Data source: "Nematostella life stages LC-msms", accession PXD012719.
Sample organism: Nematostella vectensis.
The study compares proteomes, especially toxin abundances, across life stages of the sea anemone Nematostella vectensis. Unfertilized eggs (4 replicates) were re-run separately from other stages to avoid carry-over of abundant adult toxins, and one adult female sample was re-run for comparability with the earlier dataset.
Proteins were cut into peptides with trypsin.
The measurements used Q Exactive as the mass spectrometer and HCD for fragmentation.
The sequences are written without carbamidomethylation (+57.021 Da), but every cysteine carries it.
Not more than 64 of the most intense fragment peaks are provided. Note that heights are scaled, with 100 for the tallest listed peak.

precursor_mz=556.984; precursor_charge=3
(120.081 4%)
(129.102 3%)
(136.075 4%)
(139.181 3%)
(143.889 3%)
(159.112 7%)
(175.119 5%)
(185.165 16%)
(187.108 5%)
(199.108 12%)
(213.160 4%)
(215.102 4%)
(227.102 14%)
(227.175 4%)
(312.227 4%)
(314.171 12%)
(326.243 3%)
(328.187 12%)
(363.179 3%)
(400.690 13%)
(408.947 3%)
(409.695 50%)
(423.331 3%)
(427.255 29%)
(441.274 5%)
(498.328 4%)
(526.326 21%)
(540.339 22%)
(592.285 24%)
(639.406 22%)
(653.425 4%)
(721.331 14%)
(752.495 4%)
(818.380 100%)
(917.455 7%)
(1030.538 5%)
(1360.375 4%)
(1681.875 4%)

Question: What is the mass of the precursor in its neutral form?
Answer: Applying (m/z − 1.00728) × 3 yields 1667.930 Da.

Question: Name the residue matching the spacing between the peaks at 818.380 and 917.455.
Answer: Measured gap 99.075 versus residue mass 99.068: a match to valine (V).

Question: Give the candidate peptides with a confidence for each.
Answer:
1. LVDVVLIVPETQGMR (confidence 0.99)

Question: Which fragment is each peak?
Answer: 818.380 = y7, 409.695 = y7 2+, 427.255 = b4, 592.285 = y5, 639.406 = b6, 526.326 = b5, 185.165 = a2, 721.331 = y6, 227.102 = int PE, 400.690 = y7-H2O 2+, 314.171 = int VDV, 328.187 = b3, 199.108 = int PE-CO, 917.455 = y8, 175.119 = y1, 187.108 = int VD-CO, 1030.538 = y9, 213.160 = b2, 498.328 = a5, 215.102 = int VD, 227.175 = int LI, 312.227 = int VVL, 752.495 = b7, 363.179 = y3, 326.243 = int VLI

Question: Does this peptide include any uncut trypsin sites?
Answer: It has none.

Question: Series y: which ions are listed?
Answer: y1, y3, y5, y6, y7, y8 and y9.

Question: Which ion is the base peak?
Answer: At m/z 818.380 the ion is y7, which denotes the last 7 residues (PETQGMR), charge 1+.

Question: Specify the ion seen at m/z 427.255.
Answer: The peak at m/z 427.255 is assigned to b4, which represents the first 4 residues (LVDV), charge 1+.